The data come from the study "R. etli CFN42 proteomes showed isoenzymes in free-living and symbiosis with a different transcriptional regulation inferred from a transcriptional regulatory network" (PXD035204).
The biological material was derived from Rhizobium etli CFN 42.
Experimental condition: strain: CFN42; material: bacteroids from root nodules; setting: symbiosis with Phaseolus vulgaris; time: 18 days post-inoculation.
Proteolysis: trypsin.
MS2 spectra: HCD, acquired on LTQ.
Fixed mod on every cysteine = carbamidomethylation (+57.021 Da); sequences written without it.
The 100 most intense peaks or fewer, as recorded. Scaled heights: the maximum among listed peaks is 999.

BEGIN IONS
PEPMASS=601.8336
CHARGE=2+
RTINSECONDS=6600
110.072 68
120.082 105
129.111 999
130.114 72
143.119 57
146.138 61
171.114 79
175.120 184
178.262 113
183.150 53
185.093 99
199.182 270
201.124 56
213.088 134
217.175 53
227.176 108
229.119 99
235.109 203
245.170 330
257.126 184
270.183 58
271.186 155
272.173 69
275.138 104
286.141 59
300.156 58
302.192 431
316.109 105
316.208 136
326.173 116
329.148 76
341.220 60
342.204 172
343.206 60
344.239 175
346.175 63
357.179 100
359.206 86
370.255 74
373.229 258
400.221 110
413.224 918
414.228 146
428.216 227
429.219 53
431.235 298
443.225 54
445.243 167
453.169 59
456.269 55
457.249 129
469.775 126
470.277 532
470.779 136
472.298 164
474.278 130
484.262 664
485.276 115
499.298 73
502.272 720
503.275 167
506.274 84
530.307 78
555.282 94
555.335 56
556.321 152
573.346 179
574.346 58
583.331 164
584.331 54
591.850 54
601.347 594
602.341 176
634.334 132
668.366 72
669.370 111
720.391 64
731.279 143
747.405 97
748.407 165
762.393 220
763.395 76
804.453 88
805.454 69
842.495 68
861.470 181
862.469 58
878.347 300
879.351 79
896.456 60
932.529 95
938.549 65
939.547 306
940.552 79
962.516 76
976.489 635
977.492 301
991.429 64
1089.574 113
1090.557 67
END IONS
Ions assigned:
120.08 → imm F
175.12 → y1+
199.18 → a2+
227.18 → b2+
272.17 → y2+
342.20 → b3+
343.21 → b3+ isotope
359.21 → y3+
431.24 → y7++
506.27 → y4+
634.33 → y5+
762.39 → y6+
763.40 → y6+ isotope
861.47 → y7+
862.47 → y7+ isotope
976.49 → y8+
977.49 → y8+ isotope
1089.57 → y9+
Rank 1: ILDVQQFSPR (confidence 99%)
Elemental formula: C54H87N15O16 | Precursor mass error: +5.9 ppm | Intensity explained: 19% | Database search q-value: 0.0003 | From protein: Probable phosphonate ABC transporter, ATP-binding protein (RHE_CH00162, Q2KDU9) | Position in protein: 222-231 | Observed mass: 1201.653 Da | Order not shown by the fragments: none